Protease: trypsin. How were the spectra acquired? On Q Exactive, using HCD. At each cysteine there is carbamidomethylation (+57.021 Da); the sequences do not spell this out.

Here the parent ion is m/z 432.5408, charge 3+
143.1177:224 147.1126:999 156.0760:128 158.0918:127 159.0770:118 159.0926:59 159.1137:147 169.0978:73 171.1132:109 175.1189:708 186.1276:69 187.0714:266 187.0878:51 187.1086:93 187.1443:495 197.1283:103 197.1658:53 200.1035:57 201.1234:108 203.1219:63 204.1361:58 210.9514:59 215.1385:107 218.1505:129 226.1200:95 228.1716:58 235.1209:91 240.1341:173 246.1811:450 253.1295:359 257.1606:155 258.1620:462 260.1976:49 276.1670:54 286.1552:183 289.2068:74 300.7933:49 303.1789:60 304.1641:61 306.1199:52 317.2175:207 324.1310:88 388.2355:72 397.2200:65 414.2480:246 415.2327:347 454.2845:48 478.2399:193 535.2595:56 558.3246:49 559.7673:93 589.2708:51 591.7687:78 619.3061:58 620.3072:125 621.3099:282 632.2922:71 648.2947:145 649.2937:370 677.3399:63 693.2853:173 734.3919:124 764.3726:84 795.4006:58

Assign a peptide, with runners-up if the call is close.
1. IGEHM[Oxidation]EEHGIK [98%]

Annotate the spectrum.
143.1177: a2; 147.1126: y1; 159.1137: y3^2+; 171.1132: b2; 260.1976: y2; 317.2175: y3; 454.2845: y4; 559.7673: y10-CH4SO^2+; 591.7687: y10^2+; 649.2937: b6-CH4SO; 795.4006: y7-CH4SO

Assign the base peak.
The m/z 147.1126 peak is y1, meaning the last residue (K), charge 1+.